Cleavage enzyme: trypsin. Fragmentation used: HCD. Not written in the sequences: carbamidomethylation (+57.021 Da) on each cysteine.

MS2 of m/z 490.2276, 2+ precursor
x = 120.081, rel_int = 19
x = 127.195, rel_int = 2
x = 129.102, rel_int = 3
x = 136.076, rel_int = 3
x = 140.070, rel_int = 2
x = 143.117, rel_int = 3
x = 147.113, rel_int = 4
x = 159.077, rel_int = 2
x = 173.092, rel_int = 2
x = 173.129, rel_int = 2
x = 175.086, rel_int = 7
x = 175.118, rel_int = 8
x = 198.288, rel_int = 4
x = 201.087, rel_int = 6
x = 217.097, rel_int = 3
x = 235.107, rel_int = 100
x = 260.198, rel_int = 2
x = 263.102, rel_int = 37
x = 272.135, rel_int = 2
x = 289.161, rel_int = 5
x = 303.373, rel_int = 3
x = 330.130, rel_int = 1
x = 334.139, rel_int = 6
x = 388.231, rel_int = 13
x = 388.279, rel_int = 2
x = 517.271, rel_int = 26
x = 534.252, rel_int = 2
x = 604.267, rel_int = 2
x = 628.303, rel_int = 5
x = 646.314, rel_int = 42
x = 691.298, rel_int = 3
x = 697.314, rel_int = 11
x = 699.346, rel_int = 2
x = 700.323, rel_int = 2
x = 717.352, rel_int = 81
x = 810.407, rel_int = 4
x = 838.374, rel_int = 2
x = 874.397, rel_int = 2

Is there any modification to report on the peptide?
No, nothing to report.

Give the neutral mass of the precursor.
The m/z less the proton mass (1.00728), all multiplied by 2, is 978.441 Da.

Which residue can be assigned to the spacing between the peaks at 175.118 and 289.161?
A residue mass of 114.043, that of asparagine (N), matches the observed gap of 114.043.

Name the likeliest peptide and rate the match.
* DFAEEVNR, probability 0.99

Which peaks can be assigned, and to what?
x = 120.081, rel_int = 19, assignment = Imm-F
x = 127.195, rel_int = 2, assignment = unknown
x = 129.102, rel_int = 3, assignment = unknown
x = 136.076, rel_int = 3, assignment = unknown
x = 140.070, rel_int = 2, assignment = unknown
x = 143.117, rel_int = 3, assignment = unknown
x = 147.113, rel_int = 4, assignment = unknown
x = 159.077, rel_int = 2, assignment = unknown
x = 173.092, rel_int = 2, assignment = int AE-CO
x = 173.129, rel_int = 2, assignment = unknown
x = 175.086, rel_int = 7, assignment = unknown
x = 175.118, rel_int = 8, assignment = y1
x = 198.288, rel_int = 4, assignment = unknown
x = 201.087, rel_int = 6, assignment = int AE
x = 217.097, rel_int = 3, assignment = unknown
x = 235.107, rel_int = 100, assignment = a2
x = 260.198, rel_int = 2, assignment = unknown
x = 263.102, rel_int = 37, assignment = b2
x = 272.135, rel_int = 2, assignment = y2-NH3
x = 289.161, rel_int = 5, assignment = y2
x = 303.373, rel_int = 3, assignment = unknown
x = 330.130, rel_int = 1, assignment = int AEE
x = 334.139, rel_int = 6, assignment = b3
x = 388.231, rel_int = 13, assignment = y3
x = 388.279, rel_int = 2, assignment = unknown
x = 517.271, rel_int = 26, assignment = y4
x = 534.252, rel_int = 2, assignment = unknown
x = 604.267, rel_int = 2, assignment = unknown
x = 628.303, rel_int = 5, assignment = y5-H2O
x = 646.314, rel_int = 42, assignment = y5
x = 691.298, rel_int = 3, assignment = b6
x = 697.314, rel_int = 11, assignment = unknown
x = 699.346, rel_int = 2, assignment = y6-H2O
x = 700.323, rel_int = 2, assignment = y6-NH3
x = 717.352, rel_int = 81, assignment = y6
x = 810.407, rel_int = 4, assignment = unknown
x = 838.374, rel_int = 2, assignment = unknown
x = 874.397, rel_int = 2, assignment = unknown